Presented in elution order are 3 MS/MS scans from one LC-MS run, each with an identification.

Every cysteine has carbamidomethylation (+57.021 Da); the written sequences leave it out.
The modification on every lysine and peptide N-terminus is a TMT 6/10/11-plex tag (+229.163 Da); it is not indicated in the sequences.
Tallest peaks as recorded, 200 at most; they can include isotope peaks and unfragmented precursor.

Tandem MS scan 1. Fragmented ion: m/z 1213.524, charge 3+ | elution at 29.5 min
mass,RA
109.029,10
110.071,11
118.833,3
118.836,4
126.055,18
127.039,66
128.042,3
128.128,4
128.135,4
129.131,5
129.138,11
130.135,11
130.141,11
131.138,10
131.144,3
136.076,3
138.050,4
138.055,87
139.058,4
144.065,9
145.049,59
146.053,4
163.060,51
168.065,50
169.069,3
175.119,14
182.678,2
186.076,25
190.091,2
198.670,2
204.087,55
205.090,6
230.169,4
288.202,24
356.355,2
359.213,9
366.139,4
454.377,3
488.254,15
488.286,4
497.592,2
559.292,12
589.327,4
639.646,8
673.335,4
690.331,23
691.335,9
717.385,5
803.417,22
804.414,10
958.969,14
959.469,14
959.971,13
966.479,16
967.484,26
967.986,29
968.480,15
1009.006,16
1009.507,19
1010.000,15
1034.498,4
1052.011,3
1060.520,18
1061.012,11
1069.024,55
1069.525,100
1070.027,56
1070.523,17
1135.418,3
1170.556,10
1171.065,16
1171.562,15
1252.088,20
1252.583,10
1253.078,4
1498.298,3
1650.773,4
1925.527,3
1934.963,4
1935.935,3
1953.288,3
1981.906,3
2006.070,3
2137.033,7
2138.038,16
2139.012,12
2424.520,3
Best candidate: EEAMLYHN[+1702.5813]QTAELR as its M+2 isotope
Confidence: probable, 90%
Source protein: Endoplasmic reticulum protein SC65 (P3H4, Q92791)
Peaks accounted for: Imm-H = 110.071; reporter ion = 128.128; reporter ion = 128.135; reporter ion = 129.131; reporter ion = 129.138; reporter ion = 130.135; reporter ion = 130.141; reporter ion = 131.138; reporter ion = 131.144; Imm-Y = 136.076; HexNAc fragment oxonium = 138.055; HexNAc fragment oxonium M+1 = 139.058; HexNAc fragment oxonium = 144.065; HexNAc-2H2O oxonium = 168.065; HexNAc-2H2O oxonium M+1 = 169.069; y1 = 175.119; HexNAc-H2O oxonium = 186.076; HexNAc oxonium = 204.087; HexNAc oxonium M+1 = 205.090; whole tag = 230.169; y2 = 288.202; b1 = 359.213; HexHexNAc oxonium = 366.139; b2 = 488.254; y4 = 488.286; b3 = 559.292; y5 = 589.327; b4 = 690.331; b4 M+1 = 691.335; y6 = 717.385; b5 = 803.417; b5 M+1 = 804.414; b6 = 966.479; Y0++ = 967.484; Y0++ M+1 = 967.986; Y0++ M+2 = 968.480; Y1++ = 1069.024; Y1++ M+1 = 1069.525; Y1++ M+2 = 1070.027; Y1++ M+3 = 1070.523; Y2++ = 1170.556; Y2++ M+1 = 1171.065; Y2++ M+2 = 1171.562; Y1 = 2137.033; Y1 M+1 = 2138.038

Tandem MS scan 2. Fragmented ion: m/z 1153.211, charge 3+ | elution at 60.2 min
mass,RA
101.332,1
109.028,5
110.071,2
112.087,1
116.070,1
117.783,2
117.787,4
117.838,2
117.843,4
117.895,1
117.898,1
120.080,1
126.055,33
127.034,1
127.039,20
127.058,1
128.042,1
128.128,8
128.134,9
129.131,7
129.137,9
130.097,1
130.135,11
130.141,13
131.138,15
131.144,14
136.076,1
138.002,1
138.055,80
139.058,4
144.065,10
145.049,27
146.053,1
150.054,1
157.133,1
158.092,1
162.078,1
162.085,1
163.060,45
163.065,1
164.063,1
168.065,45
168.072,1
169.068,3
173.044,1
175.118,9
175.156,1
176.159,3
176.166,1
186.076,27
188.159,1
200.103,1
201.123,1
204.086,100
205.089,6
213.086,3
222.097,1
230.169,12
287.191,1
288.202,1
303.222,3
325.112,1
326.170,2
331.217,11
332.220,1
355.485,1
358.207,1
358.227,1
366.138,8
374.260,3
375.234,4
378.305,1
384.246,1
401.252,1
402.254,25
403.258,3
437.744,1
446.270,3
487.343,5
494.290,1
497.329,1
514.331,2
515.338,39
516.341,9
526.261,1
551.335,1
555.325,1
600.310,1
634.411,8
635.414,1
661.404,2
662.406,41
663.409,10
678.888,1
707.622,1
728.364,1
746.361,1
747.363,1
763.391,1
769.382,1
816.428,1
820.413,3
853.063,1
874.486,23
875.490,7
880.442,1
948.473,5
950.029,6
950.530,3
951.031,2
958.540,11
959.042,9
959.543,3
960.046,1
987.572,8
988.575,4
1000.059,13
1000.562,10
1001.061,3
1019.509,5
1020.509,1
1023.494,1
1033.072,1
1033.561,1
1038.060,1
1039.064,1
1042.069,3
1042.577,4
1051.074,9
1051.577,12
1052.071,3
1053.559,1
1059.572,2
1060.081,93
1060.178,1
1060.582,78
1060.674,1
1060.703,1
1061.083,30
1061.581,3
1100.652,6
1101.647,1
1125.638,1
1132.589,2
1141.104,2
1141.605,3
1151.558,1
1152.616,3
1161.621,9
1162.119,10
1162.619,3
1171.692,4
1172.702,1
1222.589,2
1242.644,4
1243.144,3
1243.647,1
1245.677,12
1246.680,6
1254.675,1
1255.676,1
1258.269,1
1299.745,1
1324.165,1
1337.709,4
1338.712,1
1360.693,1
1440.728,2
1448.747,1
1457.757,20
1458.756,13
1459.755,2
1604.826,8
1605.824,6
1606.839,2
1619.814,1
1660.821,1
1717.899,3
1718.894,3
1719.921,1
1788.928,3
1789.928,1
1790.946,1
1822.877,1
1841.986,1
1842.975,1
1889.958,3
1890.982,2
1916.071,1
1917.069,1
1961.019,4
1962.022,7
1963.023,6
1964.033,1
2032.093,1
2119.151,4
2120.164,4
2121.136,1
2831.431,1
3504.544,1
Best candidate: TALFPDLLAQGN[+1540.5285]ASLR as its M+1 isotope
Confidence: probable, 90%
Source protein: CD276 antigen (CD276, Q5ZPR3)
Peaks accounted for: Imm-R-NH3 = 112.087; Imm-F = 120.080; reporter ion = 128.128; reporter ion = 128.134; reporter ion = 129.131; reporter ion = 129.137; reporter ion = 130.135; reporter ion = 130.141; reporter ion = 131.138; reporter ion = 131.144; HexNAc fragment oxonium = 138.055; HexNAc fragment oxonium M+1 = 139.058; HexNAc fragment oxonium = 144.065; HexNAc-2H2O oxonium = 168.065; HexNAc-2H2O oxonium M+1 = 169.068; y1 = 175.118; HexNAc-H2O oxonium = 186.076; AQ internal = 200.103; SL internal = 201.123; HexNAc oxonium = 204.086; HexNAc oxonium M+1 = 205.089; PD internal = 213.086; whole tag = 230.169; y2 = 288.202; a1 = 303.222; PDL internal = 326.170; b1 = 331.217; b1 M+1 = 332.220; HexHexNAc oxonium = 366.138; a2 = 374.260; y3 = 375.234; b2 = 402.254; b2 M+1 = 403.258; y4 = 446.270; a3 = 487.343; b3 = 515.338; b3 M+1 = 516.341; a4 = 634.411; a4 M+1 = 635.414; b4 = 662.406; b4 M+1 = 663.409; b6 = 874.486; b6 M+1 = 875.490; Y0++ = 958.540; Y0++ M+1 = 959.042; Y0++ M+2 = 959.543; Y0++ M+3 = 960.046; b7 = 987.572; b7 M+1 = 988.575; Y1++ = 1060.081; Y1++ M+1 = 1060.582; Y1++ M+2 = 1061.083; Y1++ M+3 = 1061.581; b8 = 1100.652; b8 M+1 = 1101.647; Y2++ = 1161.621; Y2++ M+1 = 1162.119; Y2++ M+2 = 1162.619; b9 = 1171.692; b9 M+1 = 1172.702; Y3++ = 1242.644; Y3++ M+1 = 1243.144; Y3++ M+2 = 1243.647; y12 = 1254.675; y12 M+1 = 1255.676; b10 = 1299.745; Y0 = 1916.071; Y0 M+1 = 1917.069; Y1 = 2119.151; Y1 M+1 = 2120.164

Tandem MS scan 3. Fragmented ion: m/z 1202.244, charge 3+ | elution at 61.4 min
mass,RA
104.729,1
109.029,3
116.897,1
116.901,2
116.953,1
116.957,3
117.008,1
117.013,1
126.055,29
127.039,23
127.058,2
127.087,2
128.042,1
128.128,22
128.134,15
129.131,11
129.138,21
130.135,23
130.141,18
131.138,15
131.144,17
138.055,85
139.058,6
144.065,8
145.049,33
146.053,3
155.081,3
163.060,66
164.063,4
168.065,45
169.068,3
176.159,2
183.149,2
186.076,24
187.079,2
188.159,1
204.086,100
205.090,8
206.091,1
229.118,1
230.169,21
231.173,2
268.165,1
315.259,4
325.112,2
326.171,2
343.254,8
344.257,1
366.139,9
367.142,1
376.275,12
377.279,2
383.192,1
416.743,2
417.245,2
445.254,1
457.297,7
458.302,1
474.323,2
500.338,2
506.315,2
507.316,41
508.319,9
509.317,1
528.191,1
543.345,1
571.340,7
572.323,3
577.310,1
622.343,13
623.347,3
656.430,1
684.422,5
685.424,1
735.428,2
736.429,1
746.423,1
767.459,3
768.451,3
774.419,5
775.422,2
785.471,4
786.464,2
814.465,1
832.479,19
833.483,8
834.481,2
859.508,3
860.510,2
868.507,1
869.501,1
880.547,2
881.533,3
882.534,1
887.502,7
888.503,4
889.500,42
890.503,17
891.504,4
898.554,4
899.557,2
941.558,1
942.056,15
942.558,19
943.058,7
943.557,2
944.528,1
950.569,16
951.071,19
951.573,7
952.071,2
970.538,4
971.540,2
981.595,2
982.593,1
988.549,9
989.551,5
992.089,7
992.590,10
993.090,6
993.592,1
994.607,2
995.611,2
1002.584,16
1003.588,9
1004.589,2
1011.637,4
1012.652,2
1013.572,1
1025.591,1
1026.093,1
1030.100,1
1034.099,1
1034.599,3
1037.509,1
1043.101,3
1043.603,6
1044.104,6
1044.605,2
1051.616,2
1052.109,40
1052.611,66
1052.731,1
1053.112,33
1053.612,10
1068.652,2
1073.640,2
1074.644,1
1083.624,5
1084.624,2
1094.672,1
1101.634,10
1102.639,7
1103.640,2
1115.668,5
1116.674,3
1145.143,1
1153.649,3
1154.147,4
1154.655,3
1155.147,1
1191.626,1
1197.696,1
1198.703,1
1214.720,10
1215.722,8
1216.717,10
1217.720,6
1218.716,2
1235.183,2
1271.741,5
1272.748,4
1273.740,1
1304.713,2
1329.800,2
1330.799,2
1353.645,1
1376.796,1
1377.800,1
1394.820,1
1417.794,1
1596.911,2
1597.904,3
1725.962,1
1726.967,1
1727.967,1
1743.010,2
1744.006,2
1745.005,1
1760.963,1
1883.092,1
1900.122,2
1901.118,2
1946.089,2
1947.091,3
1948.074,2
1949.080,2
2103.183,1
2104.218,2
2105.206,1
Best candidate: LNN[+1702.5813]ITIIGPLDMK as its M+2 isotope
Confidence: probable, 90%
Source protein: Transmembrane protein 106B (TMEM106B, Q9NUM4)
Peaks accounted for: GP-CO internal = 127.087; reporter ion = 128.128; reporter ion = 128.134; reporter ion = 129.131; reporter ion = 129.138; reporter ion = 130.135; reporter ion = 130.141; reporter ion = 131.138; reporter ion = 131.144; HexNAc fragment oxonium = 138.055; HexNAc fragment oxonium M+1 = 139.058; HexNAc fragment oxonium = 144.065; GP internal = 155.081; HexNAc-2H2O oxonium = 168.065; HexNAc-2H2O oxonium M+1 = 169.068; HexNAc-H2O oxonium = 186.076; HexNAc-H2O oxonium M+1 = 187.079; HexNAc oxonium = 204.086; HexNAc oxonium M+1 = 205.090; HexNAc oxonium M+2 = 206.091; LD internal = 229.118; whole tag = 230.169; whole tag M+1 = 231.173; IGP internal = 268.165; a1 = 315.259; PLD internal = 326.171; b1 = 343.254; b1 M+1 = 344.257; HexHexNAc oxonium = 366.139; HexHexNAc oxonium M+1 = 367.142; y1 = 376.275; y1 M+1 = 377.279; GPLD internal = 383.192; y5++ = 416.743; y5++ M+1 = 417.245; y6++ = 445.254; b2 = 457.297; b2 M+1 = 458.302; y2 = 507.316; y2 M+1 = 508.319; b3 = 571.340; y3 = 622.343; y3 M+1 = 623.347; a4 = 656.430; b4 = 684.422; b4 M+1 = 685.424; y4 = 735.428; y4 M+1 = 736.429; b5-H2O = 767.459; b5-NH3 = 768.451; b5 = 785.471; y5 = 832.479; y5 M+1 = 833.483; y5 M+2 = 834.481; b6-H2O = 880.547; b6-NH3 = 881.533; b6-NH3 M+1 = 882.534; y6 = 889.500; y6 M+1 = 890.503; y6 M+2 = 891.504; b6 = 898.554; b6 M+1 = 899.557; Y0++ = 950.569; Y0++ M+1 = 951.071; Y0++ M+2 = 951.573; Y0++ M+3 = 952.071; b7-NH3 = 994.607; b7-NH3 M+1 = 995.611; y7 = 1002.584; y7 M+1 = 1003.588; y7 M+2 = 1004.589; b7 = 1011.637; Y1++ = 1052.109; Y1++ M+1 = 1052.611; Y1++ M+2 = 1053.112; Y1++ M+3 = 1053.612; b8 = 1068.652; y8 = 1115.668; y8 M+1 = 1116.674; Y2++ = 1153.649; Y2++ M+1 = 1154.147; Y2++ M+2 = 1154.655; Y2++ M+3 = 1155.147; y9 = 1216.717; y9 M+1 = 1217.720; y9 M+2 = 1218.716; y10 = 1329.800; y10 M+1 = 1330.799; Y0 = 1900.122; Y0 M+1 = 1901.118

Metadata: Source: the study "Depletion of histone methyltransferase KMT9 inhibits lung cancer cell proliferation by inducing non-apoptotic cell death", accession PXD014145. Derived from Homo sapiens. The sample: strain: A549; material: cells; time: 3 days after transfection; medium: DMEM with 10% fetal calf serum; mixed conditions: siControl and siKMT9alpha knock-down, 4 replicates each. The sample was digested using trypsin. Instrument and fragmentation method: Q Exactive, HCD.